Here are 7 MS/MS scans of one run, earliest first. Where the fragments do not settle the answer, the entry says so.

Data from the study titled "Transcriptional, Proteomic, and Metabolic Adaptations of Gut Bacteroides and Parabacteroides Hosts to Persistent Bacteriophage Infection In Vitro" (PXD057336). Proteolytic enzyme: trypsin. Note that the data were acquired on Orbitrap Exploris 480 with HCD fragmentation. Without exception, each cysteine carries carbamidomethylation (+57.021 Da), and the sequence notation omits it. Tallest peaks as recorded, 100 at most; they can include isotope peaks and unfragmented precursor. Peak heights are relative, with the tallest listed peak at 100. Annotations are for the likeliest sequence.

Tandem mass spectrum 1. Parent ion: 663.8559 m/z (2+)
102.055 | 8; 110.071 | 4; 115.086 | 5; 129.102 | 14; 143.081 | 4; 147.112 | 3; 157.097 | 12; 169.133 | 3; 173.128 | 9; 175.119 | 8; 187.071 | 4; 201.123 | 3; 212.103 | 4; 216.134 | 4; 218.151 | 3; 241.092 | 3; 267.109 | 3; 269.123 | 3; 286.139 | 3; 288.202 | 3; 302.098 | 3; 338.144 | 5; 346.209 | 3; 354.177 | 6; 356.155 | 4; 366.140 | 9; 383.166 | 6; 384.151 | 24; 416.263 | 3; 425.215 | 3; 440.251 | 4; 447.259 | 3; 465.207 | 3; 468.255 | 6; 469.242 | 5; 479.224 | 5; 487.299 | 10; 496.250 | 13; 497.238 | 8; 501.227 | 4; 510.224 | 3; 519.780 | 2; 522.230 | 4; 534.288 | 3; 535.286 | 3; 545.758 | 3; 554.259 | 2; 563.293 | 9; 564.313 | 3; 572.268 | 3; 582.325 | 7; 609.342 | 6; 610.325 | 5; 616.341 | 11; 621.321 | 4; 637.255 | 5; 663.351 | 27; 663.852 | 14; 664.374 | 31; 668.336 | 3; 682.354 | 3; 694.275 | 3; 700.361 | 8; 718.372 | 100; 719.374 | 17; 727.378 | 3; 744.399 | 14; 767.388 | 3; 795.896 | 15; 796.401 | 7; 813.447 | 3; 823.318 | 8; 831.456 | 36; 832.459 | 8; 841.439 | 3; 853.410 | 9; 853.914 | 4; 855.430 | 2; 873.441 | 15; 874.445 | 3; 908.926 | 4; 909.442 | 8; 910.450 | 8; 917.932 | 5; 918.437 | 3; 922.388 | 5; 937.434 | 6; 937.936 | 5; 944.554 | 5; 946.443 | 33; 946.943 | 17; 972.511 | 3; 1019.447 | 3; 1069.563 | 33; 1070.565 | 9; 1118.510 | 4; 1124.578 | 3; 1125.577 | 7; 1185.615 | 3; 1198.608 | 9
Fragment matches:
147.112 → y1
218.151 → y2
346.209 → y4
447.259 → y5
534.288 → y6
621.321 → y7
718.372 → y8
831.456 → y9
143.081 → b2
212.103 → b3
269.123 → b4
383.166 → b5
496.250 → b6
609.342 → b7
129.102 → y1-18
201.123 → y2-17
700.361 → y8-18
813.447 → y9-18
366.140 → b5-17
479.224 → b6-17
115.086 → a2
468.255 → a6
663.852 → prec^2
241.092 → internal S(-h2o)GN
354.177 → internal S(-h2o)GNI
501.227 → internal PSSTGA
719.374 → y8 M+1
832.459 → y9 M+1
Rank 1: AAS(-h2o)GNIIPSSTGAAK
Estimated probability: 90%

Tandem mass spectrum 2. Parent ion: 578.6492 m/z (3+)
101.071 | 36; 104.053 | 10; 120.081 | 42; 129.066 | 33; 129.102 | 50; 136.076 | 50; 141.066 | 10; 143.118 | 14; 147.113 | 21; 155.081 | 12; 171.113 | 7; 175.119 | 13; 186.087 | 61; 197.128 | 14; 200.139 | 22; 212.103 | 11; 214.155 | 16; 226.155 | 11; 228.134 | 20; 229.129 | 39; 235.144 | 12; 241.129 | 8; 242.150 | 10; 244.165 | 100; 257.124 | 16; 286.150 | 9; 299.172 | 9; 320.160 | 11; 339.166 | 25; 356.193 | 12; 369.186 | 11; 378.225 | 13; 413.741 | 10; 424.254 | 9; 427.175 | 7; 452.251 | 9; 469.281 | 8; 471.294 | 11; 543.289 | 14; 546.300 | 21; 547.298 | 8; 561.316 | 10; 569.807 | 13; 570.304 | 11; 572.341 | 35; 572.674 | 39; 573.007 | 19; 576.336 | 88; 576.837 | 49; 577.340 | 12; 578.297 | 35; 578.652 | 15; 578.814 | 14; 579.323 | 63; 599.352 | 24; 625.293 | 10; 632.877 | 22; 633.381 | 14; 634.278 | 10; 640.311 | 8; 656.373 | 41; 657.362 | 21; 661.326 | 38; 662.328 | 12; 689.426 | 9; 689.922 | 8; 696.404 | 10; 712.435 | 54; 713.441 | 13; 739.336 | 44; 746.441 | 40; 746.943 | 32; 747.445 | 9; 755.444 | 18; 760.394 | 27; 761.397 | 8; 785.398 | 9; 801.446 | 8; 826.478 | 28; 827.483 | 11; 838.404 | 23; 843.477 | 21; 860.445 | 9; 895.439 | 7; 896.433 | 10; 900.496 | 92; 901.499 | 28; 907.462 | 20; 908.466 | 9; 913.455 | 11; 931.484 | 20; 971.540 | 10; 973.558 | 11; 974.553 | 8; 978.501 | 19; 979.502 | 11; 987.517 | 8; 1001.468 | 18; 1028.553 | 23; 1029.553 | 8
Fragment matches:
147.113 → y1
546.300 → y5
661.326 → y6
760.394 → y7
907.462 → y8
978.501 → y9
543.289 → b5
656.373 → b6
755.444 → b7
378.225 → b7^2
826.478 → b8
413.741 → b8^2
129.102 → y1-18
241.129 → b2-17
785.398 → b15-17^2
120.081 → F immonium
547.298 → y5 M+1
662.328 → y6 M+1
761.397 → y7 M+1
827.483 → b8 M+1
908.466 → y8 M+1
979.502 → y9 M+1
Rank 1: RTTPSIVAFVDGGERK selected as M+1
Estimated probability: 99%

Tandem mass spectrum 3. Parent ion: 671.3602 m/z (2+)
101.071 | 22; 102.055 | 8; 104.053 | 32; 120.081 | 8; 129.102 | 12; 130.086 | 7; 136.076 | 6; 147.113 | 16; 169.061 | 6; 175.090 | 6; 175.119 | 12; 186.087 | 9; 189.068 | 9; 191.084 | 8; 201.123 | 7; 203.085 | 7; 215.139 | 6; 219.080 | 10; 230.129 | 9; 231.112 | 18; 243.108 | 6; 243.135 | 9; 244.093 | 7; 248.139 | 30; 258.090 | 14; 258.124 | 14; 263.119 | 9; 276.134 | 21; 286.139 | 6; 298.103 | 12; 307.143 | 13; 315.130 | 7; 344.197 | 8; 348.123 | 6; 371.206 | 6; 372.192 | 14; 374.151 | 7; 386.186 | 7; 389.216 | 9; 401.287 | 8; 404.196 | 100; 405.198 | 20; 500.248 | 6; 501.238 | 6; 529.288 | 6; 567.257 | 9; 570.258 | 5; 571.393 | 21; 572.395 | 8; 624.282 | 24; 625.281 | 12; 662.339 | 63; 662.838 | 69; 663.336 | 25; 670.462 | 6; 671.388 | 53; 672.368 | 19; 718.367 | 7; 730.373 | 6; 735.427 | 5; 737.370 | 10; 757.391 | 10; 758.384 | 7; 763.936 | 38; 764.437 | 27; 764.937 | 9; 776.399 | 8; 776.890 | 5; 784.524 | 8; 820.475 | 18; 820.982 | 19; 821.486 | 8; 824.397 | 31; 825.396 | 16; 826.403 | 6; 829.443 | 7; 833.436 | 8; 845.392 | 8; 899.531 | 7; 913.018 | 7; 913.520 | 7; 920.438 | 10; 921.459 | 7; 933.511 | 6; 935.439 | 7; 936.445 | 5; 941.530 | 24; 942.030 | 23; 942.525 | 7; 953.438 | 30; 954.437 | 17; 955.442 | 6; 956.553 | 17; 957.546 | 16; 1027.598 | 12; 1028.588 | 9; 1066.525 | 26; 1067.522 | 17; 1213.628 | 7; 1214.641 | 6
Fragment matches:
175.119 → y1
401.287 → y3
571.393 → y5
899.531 → y8
956.553 → y9
1027.598 → y10
186.087 → b2
315.130 → b3
169.061 → b2-17
298.103 → b3-17
101.071 → a1
102.055 → E immonium
572.395 → y5 M+1
Rank 1: QGEAGDNVGLLLR
Estimated probability: 95%

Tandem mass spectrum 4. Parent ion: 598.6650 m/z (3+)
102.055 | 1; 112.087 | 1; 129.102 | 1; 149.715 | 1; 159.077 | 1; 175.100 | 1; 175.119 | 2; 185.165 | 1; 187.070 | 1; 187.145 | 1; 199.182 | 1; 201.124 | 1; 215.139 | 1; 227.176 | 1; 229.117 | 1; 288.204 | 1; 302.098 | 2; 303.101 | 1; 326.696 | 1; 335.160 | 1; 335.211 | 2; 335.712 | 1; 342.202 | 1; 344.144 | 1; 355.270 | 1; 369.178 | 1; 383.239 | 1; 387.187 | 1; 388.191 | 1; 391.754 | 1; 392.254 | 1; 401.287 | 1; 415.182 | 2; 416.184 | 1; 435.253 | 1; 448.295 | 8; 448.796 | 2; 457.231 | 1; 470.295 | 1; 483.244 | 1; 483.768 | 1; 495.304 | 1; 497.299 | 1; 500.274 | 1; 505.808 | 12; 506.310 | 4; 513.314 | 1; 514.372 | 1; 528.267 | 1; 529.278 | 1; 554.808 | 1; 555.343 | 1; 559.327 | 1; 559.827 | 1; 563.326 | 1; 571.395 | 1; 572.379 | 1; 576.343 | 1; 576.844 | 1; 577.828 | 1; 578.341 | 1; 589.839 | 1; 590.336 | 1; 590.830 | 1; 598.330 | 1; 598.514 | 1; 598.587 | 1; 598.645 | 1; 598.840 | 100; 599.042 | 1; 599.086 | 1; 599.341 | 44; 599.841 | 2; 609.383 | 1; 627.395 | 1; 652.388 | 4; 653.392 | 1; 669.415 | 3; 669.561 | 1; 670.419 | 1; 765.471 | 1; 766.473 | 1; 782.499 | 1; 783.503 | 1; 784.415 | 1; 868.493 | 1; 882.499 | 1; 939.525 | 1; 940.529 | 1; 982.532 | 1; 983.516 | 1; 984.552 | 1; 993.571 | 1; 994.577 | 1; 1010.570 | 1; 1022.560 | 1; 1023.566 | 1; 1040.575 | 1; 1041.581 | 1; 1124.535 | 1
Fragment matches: none
Rank 1: unknown

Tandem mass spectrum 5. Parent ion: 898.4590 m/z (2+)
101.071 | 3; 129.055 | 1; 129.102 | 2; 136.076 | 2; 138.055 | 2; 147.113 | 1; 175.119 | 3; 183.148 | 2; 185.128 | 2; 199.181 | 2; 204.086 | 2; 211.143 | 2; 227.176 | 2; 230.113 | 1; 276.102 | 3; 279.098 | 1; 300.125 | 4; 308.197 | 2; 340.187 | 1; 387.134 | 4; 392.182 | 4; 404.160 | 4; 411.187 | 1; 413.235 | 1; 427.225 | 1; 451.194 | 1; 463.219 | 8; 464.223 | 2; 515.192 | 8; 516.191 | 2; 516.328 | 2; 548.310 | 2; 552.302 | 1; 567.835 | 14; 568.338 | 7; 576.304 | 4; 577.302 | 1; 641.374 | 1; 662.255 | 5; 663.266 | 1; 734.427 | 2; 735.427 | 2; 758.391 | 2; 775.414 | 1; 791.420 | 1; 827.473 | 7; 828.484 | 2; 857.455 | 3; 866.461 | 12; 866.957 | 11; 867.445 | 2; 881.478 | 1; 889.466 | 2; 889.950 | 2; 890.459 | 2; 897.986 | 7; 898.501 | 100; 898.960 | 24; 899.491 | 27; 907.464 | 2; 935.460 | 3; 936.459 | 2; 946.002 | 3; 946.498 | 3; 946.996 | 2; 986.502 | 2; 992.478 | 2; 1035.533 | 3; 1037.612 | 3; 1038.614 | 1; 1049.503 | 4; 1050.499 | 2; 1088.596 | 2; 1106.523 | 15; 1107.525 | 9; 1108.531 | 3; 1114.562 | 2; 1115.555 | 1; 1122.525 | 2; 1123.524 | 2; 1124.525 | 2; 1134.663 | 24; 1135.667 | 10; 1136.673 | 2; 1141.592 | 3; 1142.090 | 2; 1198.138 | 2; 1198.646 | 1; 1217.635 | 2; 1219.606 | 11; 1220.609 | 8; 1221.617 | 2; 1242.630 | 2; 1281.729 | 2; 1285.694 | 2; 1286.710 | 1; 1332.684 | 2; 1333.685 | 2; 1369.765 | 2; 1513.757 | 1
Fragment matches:
175.119 → y1
935.460 → y9
992.478 → y10
1049.503 → y11
1106.523 → y12
1219.606 → y13
1332.684 → y14
279.098 → b2
392.182 → b3
463.219 → b4
576.304 → b5
548.310 → a5
136.076 → Y immonium
464.223 → b4 M+1
577.302 → b5 M+1
936.459 → y9 M+1
1050.499 → y11 M+1
1107.525 → y12 M+1
1108.531 → y12 M+2
1220.609 → y13 M+1
1221.617 → y13 M+2
1333.685 → y14 M+1
Rank 1: YDIAIIGGGPAGYTAAER selected as M+1
Estimated probability: 99%

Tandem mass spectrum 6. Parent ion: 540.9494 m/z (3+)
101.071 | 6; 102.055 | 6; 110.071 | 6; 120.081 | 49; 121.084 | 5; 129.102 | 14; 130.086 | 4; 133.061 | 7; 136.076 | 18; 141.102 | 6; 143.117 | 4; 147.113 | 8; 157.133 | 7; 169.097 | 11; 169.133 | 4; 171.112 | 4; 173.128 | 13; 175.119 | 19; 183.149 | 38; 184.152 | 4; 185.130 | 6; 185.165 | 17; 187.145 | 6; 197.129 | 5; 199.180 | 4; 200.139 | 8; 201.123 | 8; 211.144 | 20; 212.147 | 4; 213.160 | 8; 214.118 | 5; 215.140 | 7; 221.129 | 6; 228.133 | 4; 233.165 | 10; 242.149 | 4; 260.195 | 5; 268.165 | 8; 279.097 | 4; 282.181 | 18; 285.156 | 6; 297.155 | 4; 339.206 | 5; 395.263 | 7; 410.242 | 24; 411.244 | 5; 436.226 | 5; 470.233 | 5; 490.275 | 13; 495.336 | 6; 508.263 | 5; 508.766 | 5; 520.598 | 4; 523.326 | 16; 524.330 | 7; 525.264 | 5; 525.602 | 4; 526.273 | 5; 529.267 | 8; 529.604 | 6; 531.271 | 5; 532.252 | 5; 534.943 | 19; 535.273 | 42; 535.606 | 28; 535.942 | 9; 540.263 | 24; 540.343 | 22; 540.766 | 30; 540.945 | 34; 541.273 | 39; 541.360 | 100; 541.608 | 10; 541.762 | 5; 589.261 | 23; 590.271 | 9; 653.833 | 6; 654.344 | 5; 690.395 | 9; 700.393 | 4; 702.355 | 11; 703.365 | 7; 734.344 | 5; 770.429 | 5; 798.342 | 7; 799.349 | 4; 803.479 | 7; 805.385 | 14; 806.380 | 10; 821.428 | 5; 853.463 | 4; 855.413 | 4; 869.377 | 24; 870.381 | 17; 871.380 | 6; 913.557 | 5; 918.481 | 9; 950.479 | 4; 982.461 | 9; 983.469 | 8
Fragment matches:
175.119 → y1
532.252 → y4
589.261 → y5
702.355 → y6
214.118 → b2
285.156 → b3
770.429 → b8
101.071 → Q immonium
120.081 → F immonium
121.084 → F immonium M+1
703.365 → y6 M+1
Rank 1: VNAIAPGFFIGDQNR selected as M+2
Estimated probability: 80%
Other contenders: another sequence or form (20%)

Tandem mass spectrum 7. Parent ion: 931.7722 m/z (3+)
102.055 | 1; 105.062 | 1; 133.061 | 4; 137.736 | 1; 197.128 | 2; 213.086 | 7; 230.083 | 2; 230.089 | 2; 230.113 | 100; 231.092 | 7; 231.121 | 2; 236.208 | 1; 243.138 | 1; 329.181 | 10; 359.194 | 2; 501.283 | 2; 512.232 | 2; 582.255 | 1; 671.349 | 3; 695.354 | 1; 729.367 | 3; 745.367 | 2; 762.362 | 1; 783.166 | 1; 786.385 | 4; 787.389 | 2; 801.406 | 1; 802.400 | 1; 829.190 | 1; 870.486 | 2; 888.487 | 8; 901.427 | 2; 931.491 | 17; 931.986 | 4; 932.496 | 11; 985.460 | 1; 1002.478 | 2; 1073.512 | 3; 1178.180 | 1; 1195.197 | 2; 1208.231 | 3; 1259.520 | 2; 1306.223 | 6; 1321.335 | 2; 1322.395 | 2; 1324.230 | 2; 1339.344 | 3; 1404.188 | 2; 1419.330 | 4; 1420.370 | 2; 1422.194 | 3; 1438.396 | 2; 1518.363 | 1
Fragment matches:
501.283 → y4
729.367 → y6
901.427 → y8
1002.478 → y9
1073.512 → y10
985.460 → y9-17
Rank 1: NMVTGAAQM(ox)DGAIIVCAATDGPMPQTR selected as M+1
Estimated probability: 30%
Other contenders: NM(ox)VTGAAQMDGAIIVCAATDGPMPQTR selected as M+1 (30%); another sequence or form (40%)
These differ only in where the modification sits.